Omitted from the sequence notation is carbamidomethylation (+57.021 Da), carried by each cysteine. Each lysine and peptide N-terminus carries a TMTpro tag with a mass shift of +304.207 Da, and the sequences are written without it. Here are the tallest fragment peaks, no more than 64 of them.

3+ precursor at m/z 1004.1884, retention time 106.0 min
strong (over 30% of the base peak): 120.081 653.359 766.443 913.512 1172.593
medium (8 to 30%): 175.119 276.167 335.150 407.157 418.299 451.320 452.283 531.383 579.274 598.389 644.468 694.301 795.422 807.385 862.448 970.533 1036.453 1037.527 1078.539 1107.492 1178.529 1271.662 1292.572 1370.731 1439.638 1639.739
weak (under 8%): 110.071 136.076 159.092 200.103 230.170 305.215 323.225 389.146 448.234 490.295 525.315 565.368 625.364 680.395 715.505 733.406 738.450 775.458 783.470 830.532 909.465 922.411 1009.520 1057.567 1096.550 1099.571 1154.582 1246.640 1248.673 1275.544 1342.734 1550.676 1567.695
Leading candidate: AEVEEFSFITQLSGLTDHLPVAM[Oxidation]R
How sure: 60%
Other possibilities: ILYAGGYAMSVIFMMYVISFICR selected as M+1 - 5%
The fragments do not clearly separate these candidates.
Measured neutral mass: 3009.543 Da
Annotation for the leading candidate:
175.119,y(1)
733.406,b(4)
862.448,b(5)
1009.520,b(6)
1096.550,b(7)
525.315,y(5)-CH4SO
775.458,y(7)-CH4SO
1037.527,y(9)-H2O
1248.673,y(12)-CH4SO
1078.539,b(7)-H2O
110.071,immonium H
120.081,immonium F
305.215,cleaved tag

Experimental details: The sample derives from Rattus norvegicus. Sample details: material: hippocampus; time: young adult (8 weeks old at start); tmt mix: ethanol gavage and water gavage rats; fraction: 5. Digestion enzyme: trypsin. The instrument in this experiment was Q Exactive HF.